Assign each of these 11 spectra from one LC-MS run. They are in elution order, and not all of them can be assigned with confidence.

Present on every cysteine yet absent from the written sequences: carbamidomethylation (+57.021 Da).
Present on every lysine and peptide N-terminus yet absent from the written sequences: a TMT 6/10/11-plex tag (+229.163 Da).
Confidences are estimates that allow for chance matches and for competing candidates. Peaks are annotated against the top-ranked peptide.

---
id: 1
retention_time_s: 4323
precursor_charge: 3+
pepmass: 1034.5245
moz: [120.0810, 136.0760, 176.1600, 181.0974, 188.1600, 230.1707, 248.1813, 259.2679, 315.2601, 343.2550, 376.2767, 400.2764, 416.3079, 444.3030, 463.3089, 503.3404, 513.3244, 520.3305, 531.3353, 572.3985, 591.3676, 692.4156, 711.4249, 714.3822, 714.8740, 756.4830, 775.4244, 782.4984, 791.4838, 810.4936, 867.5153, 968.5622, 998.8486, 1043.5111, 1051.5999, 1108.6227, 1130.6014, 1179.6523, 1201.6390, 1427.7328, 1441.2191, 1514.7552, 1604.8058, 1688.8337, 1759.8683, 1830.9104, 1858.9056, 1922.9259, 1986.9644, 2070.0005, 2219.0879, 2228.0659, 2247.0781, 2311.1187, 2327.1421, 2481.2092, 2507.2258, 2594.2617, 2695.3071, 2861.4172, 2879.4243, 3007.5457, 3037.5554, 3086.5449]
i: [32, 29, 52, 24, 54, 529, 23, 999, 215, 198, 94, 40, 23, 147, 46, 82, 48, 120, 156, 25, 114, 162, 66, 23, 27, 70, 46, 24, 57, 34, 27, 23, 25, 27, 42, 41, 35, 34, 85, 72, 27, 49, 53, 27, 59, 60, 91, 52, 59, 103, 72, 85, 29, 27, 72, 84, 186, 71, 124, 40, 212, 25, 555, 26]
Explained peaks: 376.28 (y1 +K) | 463.31 (y2 +S) | 520.33 (y3 +G) | 591.37 (y4 +A) | 692.42 (y5 +T) | 791.48 (y6 +V) | 1051.60 (y8 +PY) | 1108.62 (y9 +G) | 1179.65 (y10 +A) | 1427.73 (y12 +PE(+21.98)) | 1688.83 (y15 +SSS) | 1759.87 (y16 +A) | 2070.00 (y18 +FY) | 2228.07 (y20 +GT) | 2327.14 (y21 +V) | 343.26 (b1 +I) | 444.30 (b2 +T) | 531.34 (b3 +S) | 775.42 (b5 +PM(+15.99)) | 2507.23 (y23-CH4SO) | 2594.26 (y24-CH4SO) | 2695.31 (y25-CH4SO) | 513.32 (b3-H2O) | 711.42 (b5-CH4SO) | 810.49 (b6-CH4SO) | 867.52 (b7-CH4SO) | 968.56 (b8-CH4SO) | 1858.91 (b16-CH4SO) | 1986.96 (b18-CH4SO) | 2247.08 (b20-CH4SO) | 315.26 (a1) | 416.31 (a2) | 503.34 (a3) | 120.08 (imm. F) | 136.08 (imm. Y) | 230.17 (whole tag)
Best candidate: ITSPM(+15.99)VGTFYASSSPEAGPYVTAGSK with a sodium ion in place of a proton (+21.982 Da); the site is not settled
ID confidence: 90%
Species: Bacillus subtilis; Observed mass: 3100.552 Da

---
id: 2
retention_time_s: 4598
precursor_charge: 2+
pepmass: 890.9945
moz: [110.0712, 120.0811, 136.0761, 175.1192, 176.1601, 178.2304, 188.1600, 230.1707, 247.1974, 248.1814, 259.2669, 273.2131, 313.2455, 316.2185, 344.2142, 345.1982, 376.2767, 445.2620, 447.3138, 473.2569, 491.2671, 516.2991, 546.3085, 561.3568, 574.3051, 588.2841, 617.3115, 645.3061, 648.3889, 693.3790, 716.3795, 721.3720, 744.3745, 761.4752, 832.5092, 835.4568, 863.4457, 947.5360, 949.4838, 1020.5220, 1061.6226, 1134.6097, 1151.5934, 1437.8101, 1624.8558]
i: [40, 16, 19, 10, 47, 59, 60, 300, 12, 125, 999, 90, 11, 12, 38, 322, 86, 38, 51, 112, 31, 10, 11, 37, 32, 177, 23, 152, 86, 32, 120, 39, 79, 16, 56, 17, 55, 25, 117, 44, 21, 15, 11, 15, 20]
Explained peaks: 376.28 (y1 +K) | 447.31 (y2 +A) | 561.36 (y3 +N) | 648.39 (y4 +S) | 761.48 (y5 +I) | 832.51 (y6 +A) | 947.54 (y7 +D) | 345.20 (b1 +N(+0.98)) | 473.26 (b2 +Q) | 574.31 (b3 +T) | 721.37 (b4 +F) | 949.48 (b6 +LD) | 1020.52 (b7 +A) | 445.26 (a2) | 546.31 (a3) | 693.38 (a4) | 120.08 (imm. F) | 230.17 (whole tag)
Best candidate: N(+0.98)QTFLDAISNAK
ID confidence: 90%
Not ruled out: NQ(+0.98)TFLDAISNAK, 5%
The site of the modification is ambiguous.
PTMs: deamidation on N1; Chemical formula: C73[13C]8H131N17[15N]2O25; Calculated monoisotopic mass: 1779.9773 Da; Species: Bacillus subtilis; Observed mass: 1779.974 Da; Order not fixed by the main ion series: none

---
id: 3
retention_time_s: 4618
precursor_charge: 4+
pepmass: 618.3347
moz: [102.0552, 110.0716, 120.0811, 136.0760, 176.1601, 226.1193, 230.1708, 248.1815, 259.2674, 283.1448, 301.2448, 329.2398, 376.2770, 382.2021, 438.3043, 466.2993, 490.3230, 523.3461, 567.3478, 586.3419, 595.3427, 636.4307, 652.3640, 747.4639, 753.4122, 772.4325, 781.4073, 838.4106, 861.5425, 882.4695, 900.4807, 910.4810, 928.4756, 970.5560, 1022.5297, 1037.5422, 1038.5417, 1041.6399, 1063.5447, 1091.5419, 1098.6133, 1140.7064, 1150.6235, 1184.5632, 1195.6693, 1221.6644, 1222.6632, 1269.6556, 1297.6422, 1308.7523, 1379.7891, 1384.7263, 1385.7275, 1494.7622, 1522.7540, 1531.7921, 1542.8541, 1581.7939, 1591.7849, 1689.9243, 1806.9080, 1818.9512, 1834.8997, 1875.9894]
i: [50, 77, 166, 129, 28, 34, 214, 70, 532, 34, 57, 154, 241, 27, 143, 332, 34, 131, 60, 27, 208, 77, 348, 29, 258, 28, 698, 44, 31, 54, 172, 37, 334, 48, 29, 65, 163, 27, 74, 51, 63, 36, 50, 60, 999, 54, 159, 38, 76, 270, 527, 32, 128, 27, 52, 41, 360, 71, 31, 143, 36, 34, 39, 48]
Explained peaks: -
Best candidate: no confident match
Observed mass: 2469.310 Da

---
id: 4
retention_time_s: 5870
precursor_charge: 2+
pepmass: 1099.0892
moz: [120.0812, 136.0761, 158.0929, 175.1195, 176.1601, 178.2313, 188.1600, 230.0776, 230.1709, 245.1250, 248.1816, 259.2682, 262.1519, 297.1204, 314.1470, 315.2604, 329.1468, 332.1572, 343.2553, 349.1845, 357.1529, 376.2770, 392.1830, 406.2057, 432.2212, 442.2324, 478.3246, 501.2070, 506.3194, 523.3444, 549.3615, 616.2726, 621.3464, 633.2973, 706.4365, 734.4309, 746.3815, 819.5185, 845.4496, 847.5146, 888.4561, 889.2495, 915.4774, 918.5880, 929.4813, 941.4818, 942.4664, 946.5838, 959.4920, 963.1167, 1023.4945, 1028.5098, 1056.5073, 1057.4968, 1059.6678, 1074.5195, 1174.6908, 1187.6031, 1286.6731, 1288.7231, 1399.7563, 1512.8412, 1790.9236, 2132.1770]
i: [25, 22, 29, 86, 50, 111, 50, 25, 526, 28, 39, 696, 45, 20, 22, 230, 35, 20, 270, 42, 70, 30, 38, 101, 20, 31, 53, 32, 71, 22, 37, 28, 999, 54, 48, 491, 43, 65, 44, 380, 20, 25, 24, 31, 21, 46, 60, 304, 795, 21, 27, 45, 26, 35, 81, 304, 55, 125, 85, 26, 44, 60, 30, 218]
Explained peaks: 175.12 (y1 +R) | 262.15 (y2 +S) | 349.18 (y3 +S) | 1023.49 (y10) | 343.26 (b1 +I) | 506.32 (b2 +Y) | 621.35 (b3 +D) | 734.43 (b4 +L) | 847.51 (b5 +I) | 946.58 (b6 +V) | 1059.67 (b7 +L) | 1174.69 (b8 +N(+0.98)) | 158.09 (y1-NH3) | 245.13 (y2-NH3) | 332.16 (y3-NH3) | 432.22 (y4-CH4SO) | 633.30 (y7-CH4SO) | 746.38 (y8-CH4SO) | 845.45 (y9-CH4SO) | 959.49 (y10-CH4SO) | 1074.52 (y11-CH4SO) | 1187.60 (y12-CH4SO) | 1286.67 (y13-CH4SO) | 1399.76 (y14-CH4SO) | 1512.84 (y15-CH4SO) | 1790.92 (y17-CH4SO) | 315.26 (a1) | 478.32 (a2) | 706.44 (a4) | 819.52 (a5) | 918.59 (a6) | 230.08 (int. N(+0.98)N) | 329.15 (int. N(+0.98)NV) | 392.18 (int. YDL) | 442.23 (int. VLN(+0.98)N) | 136.08 (imm. Y) | 230.17 (whole tag)
Best candidate: IYDLIVLN(+0.98)NVLGGSM(+15.99)SSR
ID confidence: 99%
PTMs: deamidation on N8 and oxidation on M15; Chemical formula: C93[13C]4H162N23[15N]O31S; Calculated monoisotopic mass: 2196.1663 Da; Species: Bacillus subtilis; Observed mass: 2196.164 Da; Order not fixed by the main ion series: N9-M15

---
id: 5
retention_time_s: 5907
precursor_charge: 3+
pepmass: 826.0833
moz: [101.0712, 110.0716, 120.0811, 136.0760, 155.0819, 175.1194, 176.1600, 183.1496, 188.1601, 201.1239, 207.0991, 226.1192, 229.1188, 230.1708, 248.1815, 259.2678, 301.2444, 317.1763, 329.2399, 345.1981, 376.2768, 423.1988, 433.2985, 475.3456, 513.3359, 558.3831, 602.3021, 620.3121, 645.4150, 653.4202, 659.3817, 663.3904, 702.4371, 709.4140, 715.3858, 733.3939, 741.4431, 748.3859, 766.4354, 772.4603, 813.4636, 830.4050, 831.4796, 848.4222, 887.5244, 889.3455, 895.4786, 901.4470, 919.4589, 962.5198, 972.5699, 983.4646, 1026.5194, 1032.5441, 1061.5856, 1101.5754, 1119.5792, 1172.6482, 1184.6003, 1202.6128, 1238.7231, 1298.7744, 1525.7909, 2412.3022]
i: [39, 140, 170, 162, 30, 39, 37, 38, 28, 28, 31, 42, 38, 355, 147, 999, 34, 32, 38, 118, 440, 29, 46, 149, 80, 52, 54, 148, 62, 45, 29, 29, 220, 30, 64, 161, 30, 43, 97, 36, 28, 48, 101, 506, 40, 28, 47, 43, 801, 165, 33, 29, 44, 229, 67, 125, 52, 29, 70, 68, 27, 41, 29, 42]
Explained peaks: 376.28 (y1 +K) | 475.35 (y2 +V) | 709.41 (y4 +SM(+15.99)) | 766.44 (y5 +G) | 895.48 (y6 +E) | 1026.52 (y7 +M) | 345.20 (b1 +N(+0.98)) | 620.31 (b4 +SST) | 733.39 (b5 +I) | 848.42 (b6 +D) | 919.46 (b7 +A) | 1032.54 (b8 +L) | 1119.58 (b9 +S) | 558.38 (y3-CH4SO) | 645.42 (y4-CH4SO) | 702.44 (y5-CH4SO) | 831.48 (y6-CH4SO) | 962.52 (y7-CH4SO) | 1061.59 (y8-CH4SO) | 602.30 (b4-H2O) | 715.39 (b5-H2O) | 830.41 (b6-H2O) | 901.45 (b7-H2O) | 1101.58 (b9-H2O) | 1202.61 (b10-H2O) | 201.12 (int. LS) | 229.12 (int. ID) | 230.17 (whole tag)
Best candidate: N(+0.98)SSTIDALSTMVMEGSM(+15.99)VK
ID confidence: 99%
PTMs: deamidation on N1 and oxidation on M17; Chemical formula: C97[13C]8H180N22[15N]2O37S3; Calculated monoisotopic mass: 2475.2312 Da; Species: Bacillus subtilis; Observed mass: 2475.228 Da; Order not fixed by the main ion series: S2-T4, T10-V12, S16-M17

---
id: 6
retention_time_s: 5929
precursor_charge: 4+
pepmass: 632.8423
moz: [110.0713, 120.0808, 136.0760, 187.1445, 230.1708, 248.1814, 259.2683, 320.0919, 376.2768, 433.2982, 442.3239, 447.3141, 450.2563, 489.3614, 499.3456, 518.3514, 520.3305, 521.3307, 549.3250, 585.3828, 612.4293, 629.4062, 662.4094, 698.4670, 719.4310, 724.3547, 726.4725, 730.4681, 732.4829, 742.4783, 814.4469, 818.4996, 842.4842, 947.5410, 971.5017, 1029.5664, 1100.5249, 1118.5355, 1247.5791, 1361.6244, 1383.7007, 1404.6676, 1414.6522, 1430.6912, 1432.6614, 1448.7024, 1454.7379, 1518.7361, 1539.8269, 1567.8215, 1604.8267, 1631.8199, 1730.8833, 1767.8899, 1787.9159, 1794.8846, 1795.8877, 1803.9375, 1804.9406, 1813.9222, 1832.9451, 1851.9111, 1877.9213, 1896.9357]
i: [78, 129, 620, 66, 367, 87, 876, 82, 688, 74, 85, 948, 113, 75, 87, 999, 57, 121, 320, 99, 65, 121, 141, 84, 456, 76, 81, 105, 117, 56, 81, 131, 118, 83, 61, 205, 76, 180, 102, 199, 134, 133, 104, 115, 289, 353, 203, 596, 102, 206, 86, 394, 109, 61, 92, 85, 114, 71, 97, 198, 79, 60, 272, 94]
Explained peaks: 376.28 (y1 +K) | 447.31 (y2 +A) | 518.35 (y3 +A) | 732.48 (y5 +TL) | 450.26 (b2 +YG) | 549.33 (b3 +V) | 662.41 (b4 +L) | 719.43 (b5 +G) | 818.50 (b6 +V) | 971.50 (b7 +E(+23.96)) | 1118.54 (b8 +M(+15.99)) | 1247.58 (b9 +E) | 1539.83 (y12-H2O) | 1100.52 (b8-H2O) | 521.33 (a3) | 136.08 (imm. Y) | 230.17 (whole tag)
Best candidate: YGVLGVEM(+15.99)ETTALYTLAAK, carrying an aluminium ion in place of three protons (+23.958 Da) at an undetermined site
ID confidence: 90%
Species: Bacillus subtilis; Observed mass: 2527.340 Da

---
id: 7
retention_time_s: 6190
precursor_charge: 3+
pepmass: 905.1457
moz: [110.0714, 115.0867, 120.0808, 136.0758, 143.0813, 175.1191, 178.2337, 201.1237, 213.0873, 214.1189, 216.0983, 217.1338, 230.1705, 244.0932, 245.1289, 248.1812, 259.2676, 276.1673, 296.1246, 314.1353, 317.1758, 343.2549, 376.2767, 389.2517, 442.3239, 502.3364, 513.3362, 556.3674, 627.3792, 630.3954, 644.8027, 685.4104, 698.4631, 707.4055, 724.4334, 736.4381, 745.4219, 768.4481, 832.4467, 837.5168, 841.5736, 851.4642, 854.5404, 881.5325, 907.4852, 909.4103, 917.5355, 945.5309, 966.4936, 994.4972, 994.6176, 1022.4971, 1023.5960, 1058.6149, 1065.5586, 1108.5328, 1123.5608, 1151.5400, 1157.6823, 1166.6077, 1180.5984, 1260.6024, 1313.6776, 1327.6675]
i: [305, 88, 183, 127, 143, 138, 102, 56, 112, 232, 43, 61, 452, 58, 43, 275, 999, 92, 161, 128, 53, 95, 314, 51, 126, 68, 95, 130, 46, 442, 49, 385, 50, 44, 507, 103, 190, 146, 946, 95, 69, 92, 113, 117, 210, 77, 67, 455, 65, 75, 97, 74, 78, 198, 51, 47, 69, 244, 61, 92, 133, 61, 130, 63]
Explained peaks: 175.12 (y1 +R) | 276.17 (y2 +T) | 389.25 (y3 +I) | 502.34 (y4 +L) | 630.40 (y5 +Q) | 745.42 (y6 +N(+0.98)) | 1180.60 (y10) | 1327.67 (y11 +F) | 343.25 (b1 +L) | 442.32 (b2 +V) | 556.37 (b3 +N) | 685.41 (b4 +E) | 832.45 (b5 +M(+15.99)) | 945.53 (b6 +I) | 1058.61 (b7 +L) | 1157.68 (b8 +V) | 768.45 (b5-CH4SO) | 881.53 (b6-CH4SO) | 994.62 (b7-CH4SO) | 917.54 (a6) | 120.08 (imm. F) | 136.08 (imm. Y) | 230.17 (whole tag)
Best candidate: LVNEM(+15.99)ILVLDFGSQYN(+0.98)QLITR selected as M+1
ID confidence: 80%
Observed mass: 2712.415 Da (M+1 peak)

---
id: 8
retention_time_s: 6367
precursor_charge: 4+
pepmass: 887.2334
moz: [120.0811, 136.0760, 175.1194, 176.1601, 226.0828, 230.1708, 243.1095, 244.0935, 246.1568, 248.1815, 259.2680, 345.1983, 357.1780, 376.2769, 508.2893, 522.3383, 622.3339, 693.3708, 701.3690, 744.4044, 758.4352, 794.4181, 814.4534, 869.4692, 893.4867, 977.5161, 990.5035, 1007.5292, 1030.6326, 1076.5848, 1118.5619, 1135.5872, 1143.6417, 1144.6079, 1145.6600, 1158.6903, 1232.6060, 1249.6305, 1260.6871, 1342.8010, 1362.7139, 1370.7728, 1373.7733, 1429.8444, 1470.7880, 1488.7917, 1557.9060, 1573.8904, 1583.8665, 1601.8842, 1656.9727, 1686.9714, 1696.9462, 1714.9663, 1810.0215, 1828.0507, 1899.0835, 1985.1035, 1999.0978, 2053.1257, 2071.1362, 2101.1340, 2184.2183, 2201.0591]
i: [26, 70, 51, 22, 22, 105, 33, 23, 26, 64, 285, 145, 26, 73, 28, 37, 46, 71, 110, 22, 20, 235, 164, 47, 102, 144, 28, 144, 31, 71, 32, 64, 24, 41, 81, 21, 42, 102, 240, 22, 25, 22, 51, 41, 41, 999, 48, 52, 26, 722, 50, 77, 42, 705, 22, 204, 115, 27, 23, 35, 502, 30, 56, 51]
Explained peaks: 175.12 (y1 +R) | 246.16 (y2 +A) | 508.29 (y4 +YV) | 622.33 (y5 +N) | 693.37 (y6 +A) | 794.42 (y7 +T) | 893.49 (y8 +V) | 1007.53 (y9 +N) | 1135.59 (y10 +Q) | 1249.63 (y11 +N) | 1362.71 (y12 +L) | 744.40 (y25++++) | 345.20 (b1 +N(+0.98)) | 1030.63 (b5) | 1145.66 (b6 +D) | 1260.69 (b7 +D) | 1373.77 (b8 +I) | 1488.79 (b9 +D) | 1601.88 (b10 +L) | 1714.97 (b11 +L) | 1828.05 (b12 +L) | 1899.08 (b13 +A) | 2071.14 (b15 +GD) | 2184.22 (b16 +L) | 990.50 (y9-NH3) | 1118.56 (y10-NH3) | 1232.61 (y11-NH3) | 1470.79 (b9-H2O) | 1583.87 (b10-H2O) | 1696.95 (b11-H2O) | 2053.13 (b15-H2O) | 1573.89 (a10) | 1686.97 (a11) | 243.11 (int. NQ) | 244.09 (int. AGD) | 357.18 (int. LAGD) | 136.08 (imm. Y) | 230.17 (whole tag)
Best candidate: N(+0.98)NLTKDDIDLLLAGDLLNQNVTANYVAR
ID confidence: 98%
PTMs: deamidation on N1; Chemical formula: C149[13C]8H259N39[15N]2O51; Calculated monoisotopic mass: 3544.9143 Da; Species: Bacillus subtilis; Observed mass: 3544.904 Da; Order not fixed by the main ion series: N2-L3, T4-K5, G14-D15, Y25-V26

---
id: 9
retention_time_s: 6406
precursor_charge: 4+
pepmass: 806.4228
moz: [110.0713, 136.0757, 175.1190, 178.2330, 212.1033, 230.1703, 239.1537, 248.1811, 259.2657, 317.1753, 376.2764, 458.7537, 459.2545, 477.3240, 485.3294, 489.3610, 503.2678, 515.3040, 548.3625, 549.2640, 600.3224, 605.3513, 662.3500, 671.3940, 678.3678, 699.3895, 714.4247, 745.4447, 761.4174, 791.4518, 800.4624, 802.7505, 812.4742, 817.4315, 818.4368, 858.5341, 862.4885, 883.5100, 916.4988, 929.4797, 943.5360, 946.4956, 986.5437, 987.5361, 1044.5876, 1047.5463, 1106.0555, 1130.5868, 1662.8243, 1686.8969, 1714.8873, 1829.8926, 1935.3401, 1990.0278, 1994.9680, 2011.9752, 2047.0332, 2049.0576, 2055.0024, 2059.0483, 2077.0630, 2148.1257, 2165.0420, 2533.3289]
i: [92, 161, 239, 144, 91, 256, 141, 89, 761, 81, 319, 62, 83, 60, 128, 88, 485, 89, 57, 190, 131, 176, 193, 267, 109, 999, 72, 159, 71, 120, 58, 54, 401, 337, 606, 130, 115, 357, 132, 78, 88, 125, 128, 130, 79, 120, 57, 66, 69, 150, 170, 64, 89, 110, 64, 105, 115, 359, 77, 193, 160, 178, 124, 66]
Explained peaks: 175.12 (y1 +R) | 549.26 (y5) | 662.35 (y6 +I) | 761.42 (y7 +V) | 818.44 (y8 +G) | 946.50 (y9 +Q) | 1047.55 (y10 +T) | 503.27 (b3 +SGE) | 600.32 (b4 +P) | 699.39 (b5 +V) | 812.47 (b6 +I) | 883.51 (b7 +A) | 1990.03 (b18) | 2077.06 (b19 +S) | 929.48 (y9-NH3) | 2059.05 (b19-H2O) | 671.39 (a5) | 2049.06 (a19) | 212.10 (int. NP) | 230.17 (whole tag)
Best candidate: SGEPVIAIGNPLGLEFAGSVTQGVISGTER + a potassium ion in place of a proton (+37.956 Da) (site open)
ID confidence: 90%
Species: Bacillus subtilis; Observed mass: 3221.662 Da

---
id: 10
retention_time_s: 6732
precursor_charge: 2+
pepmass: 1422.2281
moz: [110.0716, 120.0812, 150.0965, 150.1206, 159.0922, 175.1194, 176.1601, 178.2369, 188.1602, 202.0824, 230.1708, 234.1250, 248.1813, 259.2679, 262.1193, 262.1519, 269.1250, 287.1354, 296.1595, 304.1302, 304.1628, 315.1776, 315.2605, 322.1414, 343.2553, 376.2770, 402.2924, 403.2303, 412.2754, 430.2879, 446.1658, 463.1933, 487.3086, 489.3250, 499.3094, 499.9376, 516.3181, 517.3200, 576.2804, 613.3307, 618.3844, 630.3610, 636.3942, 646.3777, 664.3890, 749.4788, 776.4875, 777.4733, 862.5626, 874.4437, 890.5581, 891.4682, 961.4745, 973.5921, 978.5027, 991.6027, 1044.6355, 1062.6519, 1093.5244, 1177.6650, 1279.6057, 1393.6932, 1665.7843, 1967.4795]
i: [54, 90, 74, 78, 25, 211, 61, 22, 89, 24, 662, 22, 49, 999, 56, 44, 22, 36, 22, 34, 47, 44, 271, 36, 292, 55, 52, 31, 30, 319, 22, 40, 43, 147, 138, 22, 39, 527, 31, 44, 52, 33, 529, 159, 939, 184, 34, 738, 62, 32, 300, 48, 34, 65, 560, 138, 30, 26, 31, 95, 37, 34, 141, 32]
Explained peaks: 175.12 (y1 +R) | 304.16 (y2 +E) | 403.23 (y3 +V) | 516.32 (y4 +L) | 630.36 (y5 +N) | 891.47 (y7 +NF) | 978.50 (y8 +S) | 1093.52 (y9 +D) | 1279.61 (y10 +W) | 1665.78 (y14) | 343.26 (b1 +L) | 430.29 (b2 +S) | 517.32 (b3 +S) | 664.39 (b4 +F) | 777.47 (b5 +L) | 890.56 (b6 +I) | 991.60 (b7 +T) | 1062.65 (b8 +A) | 1177.67 (b9 +N(+0.98)) | 287.14 (y2-NH3) | 613.33 (y5-NH3) | 874.44 (y7-NH3) | 961.47 (y8-NH3) | 412.28 (b2-H2O) | 499.31 (b3-H2O) | 646.38 (b4-H2O) | 973.59 (b7-H2O) | 1044.64 (b8-H2O) | 315.26 (a1) | 402.29 (a2) | 489.33 (a3) | 636.39 (a4) | 749.48 (a5) | 862.56 (a6) | 202.08 (int. SN) | 234.13 (int. NF-CO) | 262.12 (int. NF) | 304.13 (int. SSF-H2O) | 322.14 (int. SSF) | 463.19 (int. SNFN) | 120.08 (imm. F) | 159.09 (imm. W) | 230.17 (whole tag)
Best candidate: LSSFLITAN(+0.98)GSEIWDSNFNLVER selected as M+1
ID confidence: 90%
PTMs: deamidation on N9; Chemical formula: C125[13C]4H197N30[15N]O41; Calculated monoisotopic mass: 2841.4388 Da; Species: Bacillus subtilis; Observed mass: 2842.442 Da (M+1 peak); Order not fixed by the main ion series: G10-I13, N17-F18

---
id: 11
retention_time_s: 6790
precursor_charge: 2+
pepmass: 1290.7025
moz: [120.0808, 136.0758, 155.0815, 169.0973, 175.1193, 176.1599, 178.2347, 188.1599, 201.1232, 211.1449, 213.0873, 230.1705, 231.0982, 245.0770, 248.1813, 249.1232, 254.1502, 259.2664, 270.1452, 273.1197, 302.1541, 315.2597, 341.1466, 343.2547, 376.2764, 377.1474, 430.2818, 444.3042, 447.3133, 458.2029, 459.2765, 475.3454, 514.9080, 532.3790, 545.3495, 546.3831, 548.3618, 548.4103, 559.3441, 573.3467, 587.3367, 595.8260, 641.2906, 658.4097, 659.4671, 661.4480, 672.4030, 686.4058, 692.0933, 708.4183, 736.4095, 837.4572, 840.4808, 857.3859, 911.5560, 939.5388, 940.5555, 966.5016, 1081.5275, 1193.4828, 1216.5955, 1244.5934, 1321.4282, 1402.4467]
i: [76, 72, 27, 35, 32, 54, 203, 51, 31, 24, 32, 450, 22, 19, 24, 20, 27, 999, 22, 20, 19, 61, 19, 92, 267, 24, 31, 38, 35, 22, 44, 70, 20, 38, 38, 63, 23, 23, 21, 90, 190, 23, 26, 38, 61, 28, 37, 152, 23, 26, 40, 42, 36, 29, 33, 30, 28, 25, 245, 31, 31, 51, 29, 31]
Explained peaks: 376.28 (y1 +K) | 475.35 (y2 +V) | 546.38 (y3 +A) | 659.47 (y4 +L) | 343.25 (b1 +I) | 444.30 (b2 +T) | 573.35 (b3 +E) | 736.41 (b4 +Y) | 837.46 (b5 +T) | 966.50 (b6 +E) | 1081.53 (b7 +D) | 1244.59 (b8 +Y) | 315.26 (a1) | 545.35 (a3) | 708.42 (a4) | 1216.60 (a8) | 120.08 (imm. F) | 136.08 (imm. Y) | 230.17 (whole tag)
Best candidate: ITEYTEDYISLFTDLAVK selected as M+1
ID confidence: 99%
PTMs: only the fixed ones; Chemical formula: C114[13C]8H189N21[15N]2O37; Calculated monoisotopic mass: 2578.3824 Da; Species: Bacillus subtilis; Observed mass: 2579.390 Da (M+1 peak); Order not fixed by the main ion series: I9-D14

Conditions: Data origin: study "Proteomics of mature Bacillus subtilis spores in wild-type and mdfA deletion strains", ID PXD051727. Material from Bacillus subtilis PY79 was analysed. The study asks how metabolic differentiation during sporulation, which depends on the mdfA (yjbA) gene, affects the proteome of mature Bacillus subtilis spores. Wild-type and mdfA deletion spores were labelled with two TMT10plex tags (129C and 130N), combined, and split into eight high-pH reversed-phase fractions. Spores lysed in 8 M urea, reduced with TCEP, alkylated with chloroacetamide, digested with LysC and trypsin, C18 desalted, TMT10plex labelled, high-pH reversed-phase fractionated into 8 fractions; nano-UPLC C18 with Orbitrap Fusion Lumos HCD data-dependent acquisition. Recorded for this sample: strain: PY79; material: mature spores; extract: high pH reversed-phase peptide fraction; fraction: 5. The digesting enzyme was trypsin.